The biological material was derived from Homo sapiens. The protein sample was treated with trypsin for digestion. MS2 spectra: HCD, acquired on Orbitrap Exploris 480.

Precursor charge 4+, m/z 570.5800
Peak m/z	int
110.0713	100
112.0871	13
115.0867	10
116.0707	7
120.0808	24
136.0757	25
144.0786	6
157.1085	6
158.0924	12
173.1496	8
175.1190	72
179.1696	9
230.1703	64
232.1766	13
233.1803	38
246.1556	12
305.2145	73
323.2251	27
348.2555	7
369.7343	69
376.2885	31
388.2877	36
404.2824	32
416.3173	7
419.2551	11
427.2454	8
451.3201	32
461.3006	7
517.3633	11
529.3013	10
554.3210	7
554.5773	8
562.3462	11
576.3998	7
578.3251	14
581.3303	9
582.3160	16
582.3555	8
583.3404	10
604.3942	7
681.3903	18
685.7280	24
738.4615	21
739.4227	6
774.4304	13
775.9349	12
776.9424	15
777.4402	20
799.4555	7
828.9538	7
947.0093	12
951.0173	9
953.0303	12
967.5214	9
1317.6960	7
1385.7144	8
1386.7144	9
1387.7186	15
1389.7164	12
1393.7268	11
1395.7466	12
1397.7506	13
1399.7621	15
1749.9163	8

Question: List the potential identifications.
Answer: (+304.21)-VISM(+15.99)EK(+304.21)GGN(+0.98)MK(+304.21)R
Probability: 0.99

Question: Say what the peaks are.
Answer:
* 305.2145 = intact tag
* 175.1190 = y1
* 369.7343 = y3(2+)
* 404.2824 = b1
* 376.2885 = a1
* 738.4615 = y3
* 112.0871 = immonium R-17
* 158.0924 = y1-17
* 517.3633 = b2
* 967.5214 = y6
* 554.5773 = prec-64(4+)
* 427.2454 = y4(2+)
* 604.3942 = b3
* 576.3998 = a3
* 157.1085 = y1-18

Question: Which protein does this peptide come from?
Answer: Creatine kinase S-type, mitochondrial (CKMT2, P17540), residues 271 to 282 (other genes whose proteins hold it: 1).